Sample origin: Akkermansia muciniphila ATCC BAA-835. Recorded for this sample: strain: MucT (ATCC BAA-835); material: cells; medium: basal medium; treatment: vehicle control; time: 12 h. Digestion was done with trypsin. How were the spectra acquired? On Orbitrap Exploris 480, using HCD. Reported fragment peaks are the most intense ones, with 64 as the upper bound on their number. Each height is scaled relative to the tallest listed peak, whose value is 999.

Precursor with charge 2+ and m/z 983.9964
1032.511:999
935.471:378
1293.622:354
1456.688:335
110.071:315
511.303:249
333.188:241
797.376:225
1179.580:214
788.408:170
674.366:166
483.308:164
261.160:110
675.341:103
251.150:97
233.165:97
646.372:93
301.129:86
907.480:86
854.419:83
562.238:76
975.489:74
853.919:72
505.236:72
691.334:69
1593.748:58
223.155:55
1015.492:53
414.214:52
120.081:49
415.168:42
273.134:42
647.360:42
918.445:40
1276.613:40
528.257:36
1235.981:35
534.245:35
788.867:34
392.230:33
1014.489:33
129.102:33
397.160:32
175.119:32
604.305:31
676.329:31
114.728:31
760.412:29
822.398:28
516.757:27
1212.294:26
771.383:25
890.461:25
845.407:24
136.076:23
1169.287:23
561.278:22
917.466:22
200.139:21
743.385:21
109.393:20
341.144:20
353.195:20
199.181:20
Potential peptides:
* FILHYNFPPFSVGDTGR	confident, 99%
Mods: none | Calculated mass: 1965.9737 Da | Error: +2.3 ppm | Backbone bonds with an ion: 11 of 16 | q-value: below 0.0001 | Protein: Polyribonucleotide nucleotidyltransferase (pnp, B2UNA9) | Species: Akkermansia muciniphila | Measured neutral mass: 1965.978 Da | Stretches of unproven order: F1-I2, P8-F10, G13-D14, T15-G16
Ion assignments:
- immonium H, 110.07
- immonium F, 120.08
- immonium Y, 136.08
- y1, 175.12
- int(LH-CO), 223.16
- a2, 233.17
- int(LH), 251.15
- b2, 261.16
- int(HY-CO), 273.13
- int(HY), 301.13
- y3, 333.19
- int(LHY), 414.21
- a4, 483.31
- y5, 505.24
- b4, 511.30
- y10(2+), 516.76
- int(LHYN), 528.26
- int(HYNF), 562.24
- y6, 604.31
- a5, 646.37
- b5, 674.37
- y7, 691.33
- a6, 760.41
- b6-NH3, 771.38
- b6, 788.41
- y14-NH3(2+), 788.87
- y14(2+), 797.38
- y15-NH3(2+), 845.41
- y15(2+), 853.92
- y15(2+) isotope, 854.42
- a7, 907.48
- b7-H2O, 917.47
- b7-NH3, 918.45
- b7, 935.47
- p-NH3(2+), 975.49
- y11, 1179.58
- y12, 1293.62
- y13, 1456.69
- y14, 1593.75